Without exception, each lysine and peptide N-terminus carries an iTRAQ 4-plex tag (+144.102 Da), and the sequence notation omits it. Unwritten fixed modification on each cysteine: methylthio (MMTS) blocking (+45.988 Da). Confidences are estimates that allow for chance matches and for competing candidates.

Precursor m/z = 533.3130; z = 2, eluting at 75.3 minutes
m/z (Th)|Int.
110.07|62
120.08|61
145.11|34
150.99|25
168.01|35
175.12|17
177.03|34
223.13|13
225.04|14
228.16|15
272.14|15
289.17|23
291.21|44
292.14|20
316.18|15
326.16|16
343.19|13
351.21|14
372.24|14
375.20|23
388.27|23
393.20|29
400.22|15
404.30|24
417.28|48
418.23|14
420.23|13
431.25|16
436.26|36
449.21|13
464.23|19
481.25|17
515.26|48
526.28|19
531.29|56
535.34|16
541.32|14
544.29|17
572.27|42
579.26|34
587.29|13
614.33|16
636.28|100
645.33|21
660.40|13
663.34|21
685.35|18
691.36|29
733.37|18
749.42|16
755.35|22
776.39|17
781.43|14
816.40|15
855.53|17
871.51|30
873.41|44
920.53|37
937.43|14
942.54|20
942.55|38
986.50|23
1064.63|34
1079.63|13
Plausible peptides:
1. SLADMIK (confidence 0.90)
Monoisotopic mass: 1064.6144 Da
Share of listed intensity explained: 12%
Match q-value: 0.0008
Precursor neutral mass: 1064.611 Da
Identified fragments:
- 145.11: whole tag
- 291.21: y1
- 388.27: a3
- 404.30: y2
- 531.29: b4
- 535.34: y3

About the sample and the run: This sample is of Acidithiobacillus ferrooxidans ATCC 53993 origin. Conditions of this sample: strain: ATCC 53993; material: cells; itraq mix: control (114), adapted to 100 mM CdSO4 (115), 60 min shock in 75 mM CdSO4 (116). Protease: trypsin. The data come from TripleTOF 5600.